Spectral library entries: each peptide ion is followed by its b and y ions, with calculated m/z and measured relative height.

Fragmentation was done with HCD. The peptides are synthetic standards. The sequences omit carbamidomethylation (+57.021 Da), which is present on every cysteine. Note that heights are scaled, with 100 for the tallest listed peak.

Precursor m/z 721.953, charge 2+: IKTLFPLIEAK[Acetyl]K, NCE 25
peak 147.1128 4 = y1
peak 242.1863 36 = b2
peak 317.2183 3 = y2
peak 343.2340 12 = b3
peak 388.2554 6 = y3
peak 456.3181 10 = b4
peak 494.2973 2 = y8 2+
peak 517.2980 7 = y4
peak 603.3865 31 = b5
peak 630.3821 3 = y5
peak 665.4106 28 = y11 2+
peak 743.4662 2 = y6
peak 813.5233 1 = b7
peak 840.5189 100 = y7
peak 926.6074 4 = b8
peak 987.5873 41 = y8
peak 1055.6499 3 = b9
peak 1100.6714 22 = y9
peak 1126.6870 2 = b10
peak 1201.7191 78 = y10
peak 1296.7926 4 = b11

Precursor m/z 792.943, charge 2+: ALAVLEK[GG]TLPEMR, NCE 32
peak 175.1190 41 = y1
peak 185.1284 35 = b2
peak 256.1656 73 = b3
peak 306.1594 31 = y2
peak 355.2340 26 = b4
peak 435.2020 3 = y3
peak 494.7658 7 = y7 2+
peak 532.2548 100 = y4
peak 615.8292 16 = y9 2+
peak 645.3389 29 = y5
peak 665.3634 7 = y10 2+
peak 746.3865 58 = y6
peak 839.4985 4 = b7
peak 988.5244 48 = y7
peak 1117.5670 68 = y8
peak 1230.6511 78 = y9
peak 1329.7195 15 = y10
peak 1400.7566 15 = y11

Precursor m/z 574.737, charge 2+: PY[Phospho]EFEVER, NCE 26
peak 175.1190 61 = y1
peak 304.1616 21 = y2
peak 341.0897 78 = b2
peak 403.2299 45 = y3
peak 470.1323 48 = b3
peak 532.2725 29 = y4
peak 617.2007 24 = b4
peak 679.3409 46 = y5
peak 746.2433 43 = b5
peak 808.3835 100 = y6
peak 845.3117 20 = b6
peak 974.3543 19 = b7
peak 1051.4132 84 = y7